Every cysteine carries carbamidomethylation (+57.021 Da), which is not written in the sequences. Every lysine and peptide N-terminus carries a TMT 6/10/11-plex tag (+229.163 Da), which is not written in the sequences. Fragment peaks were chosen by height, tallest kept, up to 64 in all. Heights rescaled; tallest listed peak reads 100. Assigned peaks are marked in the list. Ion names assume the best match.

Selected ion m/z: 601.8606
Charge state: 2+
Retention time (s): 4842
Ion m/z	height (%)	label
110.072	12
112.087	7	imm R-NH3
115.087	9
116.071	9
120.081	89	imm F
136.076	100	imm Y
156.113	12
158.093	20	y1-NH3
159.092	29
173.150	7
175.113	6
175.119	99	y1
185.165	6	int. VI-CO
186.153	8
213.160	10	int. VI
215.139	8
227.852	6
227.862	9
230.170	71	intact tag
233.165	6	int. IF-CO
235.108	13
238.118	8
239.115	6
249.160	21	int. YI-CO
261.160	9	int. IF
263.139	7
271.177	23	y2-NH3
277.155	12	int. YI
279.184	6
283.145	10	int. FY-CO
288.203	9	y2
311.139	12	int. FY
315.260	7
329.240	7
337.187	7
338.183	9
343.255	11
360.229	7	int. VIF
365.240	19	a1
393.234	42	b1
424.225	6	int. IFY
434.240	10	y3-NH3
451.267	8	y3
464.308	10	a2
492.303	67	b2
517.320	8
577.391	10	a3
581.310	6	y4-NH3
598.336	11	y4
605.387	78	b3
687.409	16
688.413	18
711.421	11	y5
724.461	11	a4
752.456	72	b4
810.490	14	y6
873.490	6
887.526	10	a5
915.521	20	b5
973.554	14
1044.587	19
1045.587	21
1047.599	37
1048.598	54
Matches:
1. YVIFYIR: confident
Theoretical neutral mass: 1201.7062 Da
Error: +0.4 ppm
Bonds covered: 6 of 6
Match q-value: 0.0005
Protein: Cofilin/actin-depolymerizing factor homolog (tsr, P45594)
Taxon: Drosophila melanogaster
Stretches of unproven order: none

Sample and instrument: The sample analysed here came from Drosophila melanogaster. Experimental condition: extract: iPOND streptavidin pull-down of EdU-labelled nascent chromatin; multiplexed conditions: EdU pulse and thymidine chase replicates. Protease used: trypsin. Fragmentation by HCD.